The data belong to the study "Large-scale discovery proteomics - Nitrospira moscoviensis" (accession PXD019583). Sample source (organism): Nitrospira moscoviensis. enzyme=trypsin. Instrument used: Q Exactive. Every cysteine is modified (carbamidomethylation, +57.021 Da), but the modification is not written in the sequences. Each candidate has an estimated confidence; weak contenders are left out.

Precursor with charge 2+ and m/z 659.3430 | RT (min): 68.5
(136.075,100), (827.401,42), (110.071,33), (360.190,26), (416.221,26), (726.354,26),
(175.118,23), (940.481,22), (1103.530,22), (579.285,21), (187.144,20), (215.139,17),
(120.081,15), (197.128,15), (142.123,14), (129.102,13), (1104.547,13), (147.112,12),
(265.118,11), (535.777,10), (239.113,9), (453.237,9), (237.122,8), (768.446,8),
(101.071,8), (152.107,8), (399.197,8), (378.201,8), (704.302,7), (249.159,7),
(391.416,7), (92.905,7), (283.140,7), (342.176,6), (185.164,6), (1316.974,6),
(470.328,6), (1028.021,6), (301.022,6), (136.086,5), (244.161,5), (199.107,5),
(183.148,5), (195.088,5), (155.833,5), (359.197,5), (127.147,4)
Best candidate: LTYLTFYGPSR, 99%
PTMs: none
Elemental formula: C63H92N14O17
Error: -3.8 ppm
Matched intensity: 64%
Taxon: Nitrospira moscoviensis
Explained peaks: imm. F 120.08 | imm. Y 136.08 | y1 175.12 | a2 187.14 | b2-H2O 197.13 | b2 215.14 | internal-TY-CO 237.12 | internal-TY 265.12 | y3-NH3 342.18 | y3 359.20 | b3-H2O 360.19 | b3 378.20 | y4-NH3 399.20 | y4 416.22 | y5 579.29 | y6 726.35 | y7 827.40 | y8 940.48 | y9 1103.53